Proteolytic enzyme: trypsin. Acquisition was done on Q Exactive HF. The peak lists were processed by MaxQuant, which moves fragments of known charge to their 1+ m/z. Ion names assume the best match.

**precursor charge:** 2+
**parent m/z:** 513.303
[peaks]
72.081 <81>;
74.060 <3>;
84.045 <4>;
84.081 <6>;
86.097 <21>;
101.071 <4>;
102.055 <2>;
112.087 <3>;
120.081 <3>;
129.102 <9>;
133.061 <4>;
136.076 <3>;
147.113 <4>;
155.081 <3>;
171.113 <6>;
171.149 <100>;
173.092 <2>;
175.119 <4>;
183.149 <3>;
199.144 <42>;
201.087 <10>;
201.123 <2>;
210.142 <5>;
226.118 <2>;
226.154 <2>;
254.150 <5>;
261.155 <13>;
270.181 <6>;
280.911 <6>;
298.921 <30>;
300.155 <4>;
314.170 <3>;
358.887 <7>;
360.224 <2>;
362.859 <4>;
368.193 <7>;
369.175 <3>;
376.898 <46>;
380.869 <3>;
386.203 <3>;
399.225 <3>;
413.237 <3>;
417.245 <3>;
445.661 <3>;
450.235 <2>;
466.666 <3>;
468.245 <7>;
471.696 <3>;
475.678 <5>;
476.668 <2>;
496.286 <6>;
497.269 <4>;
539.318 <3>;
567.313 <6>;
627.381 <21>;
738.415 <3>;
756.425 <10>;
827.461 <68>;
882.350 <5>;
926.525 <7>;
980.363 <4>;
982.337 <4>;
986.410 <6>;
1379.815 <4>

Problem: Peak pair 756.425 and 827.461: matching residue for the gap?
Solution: The residue matching the gap of 71.036 is alanine (A), residue mass 71.037.

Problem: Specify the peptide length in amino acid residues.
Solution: 10 residues in total.

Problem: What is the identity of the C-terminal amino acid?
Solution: Residue: lysine (K).

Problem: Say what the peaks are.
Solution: 147.113: y1; 261.155: y2; 360.224: y3; 417.245: y4; 627.381: y6; 756.425: y7; 827.461: y8; 926.525: y9; 199.144: b2; 270.181: b3; 399.225: b4; 129.102: y1-H2O; 497.269: y5-NH3; 738.415: y7-H2O; 171.149: a2; 155.081: int. PG; 171.113: int. VA; 173.092: int. AE-CO; 201.087: int. AE; 254.150: int. PGV; 300.155: int. VAE; 314.170: int. AEL; 368.193: int. PGVN; 413.237: int. VAEL; 72.081: V immonium; 84.045: E-H2O immonium; 84.081: K-NH3 immonium; 86.097: L/I immonium; 102.055: E immonium

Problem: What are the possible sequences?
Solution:
1. VVAELPGVNK [confident]

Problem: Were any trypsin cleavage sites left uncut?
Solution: There are none.

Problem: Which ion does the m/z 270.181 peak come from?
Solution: The ion at m/z 270.181 is b3, corresponding to the first 3 residues (VVA), charge 1+.

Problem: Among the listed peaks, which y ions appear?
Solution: y1, y2, y3, y4, y6, y7, y8 and y9.

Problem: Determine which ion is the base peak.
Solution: The ion observed at m/z 171.149 is a2. It represents the first 2 residues (VV), charge 1+, minus CO.